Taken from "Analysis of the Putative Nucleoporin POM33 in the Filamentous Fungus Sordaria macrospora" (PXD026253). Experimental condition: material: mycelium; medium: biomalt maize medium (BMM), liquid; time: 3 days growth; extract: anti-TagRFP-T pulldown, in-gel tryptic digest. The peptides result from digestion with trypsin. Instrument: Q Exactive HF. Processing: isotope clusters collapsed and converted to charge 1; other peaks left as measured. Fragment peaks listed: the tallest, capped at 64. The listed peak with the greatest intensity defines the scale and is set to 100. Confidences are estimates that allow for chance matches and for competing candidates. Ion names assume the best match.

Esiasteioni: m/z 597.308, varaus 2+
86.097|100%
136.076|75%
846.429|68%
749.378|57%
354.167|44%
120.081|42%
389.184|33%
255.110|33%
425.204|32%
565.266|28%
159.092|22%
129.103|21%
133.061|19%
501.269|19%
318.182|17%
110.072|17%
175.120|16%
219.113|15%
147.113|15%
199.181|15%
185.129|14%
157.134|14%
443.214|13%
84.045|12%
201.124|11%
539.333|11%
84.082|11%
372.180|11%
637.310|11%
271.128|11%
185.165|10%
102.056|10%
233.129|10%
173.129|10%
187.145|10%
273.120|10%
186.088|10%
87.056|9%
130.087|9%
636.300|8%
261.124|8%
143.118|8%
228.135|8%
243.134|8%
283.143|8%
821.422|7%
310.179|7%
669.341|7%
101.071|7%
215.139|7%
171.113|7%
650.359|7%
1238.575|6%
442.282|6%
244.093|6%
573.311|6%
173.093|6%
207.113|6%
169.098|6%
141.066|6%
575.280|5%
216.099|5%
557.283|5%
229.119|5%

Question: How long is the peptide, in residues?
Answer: 9 amino acid residues.

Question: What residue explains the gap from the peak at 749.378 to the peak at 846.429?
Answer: The residue matching the gap of 97.051 is proline (P), residue mass 97.053.

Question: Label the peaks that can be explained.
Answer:
y1: 175.120
y5: 749.378
y6: 846.429
b2: 185.129
a2: 157.134
Q-NH3 immonium: 84.045
L/I immonium: 86.097
Q immonium: 101.071
Y immonium: 136.076
W immonium: 159.092

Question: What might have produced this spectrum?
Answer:
1) ALYPPWYQR [99%]

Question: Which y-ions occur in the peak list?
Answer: y1, y5 and y6.

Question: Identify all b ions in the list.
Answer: b2.

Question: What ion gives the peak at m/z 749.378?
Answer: The peak at m/z 749.378 is assigned to y5, which represents the last 5 residues (PWYQR), charge 1+.

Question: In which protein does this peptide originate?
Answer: Cation/H+ exchanger transmembrane domain-containing protein (SMACR_03878, A0A8S8ZR51), residues 456 to 464.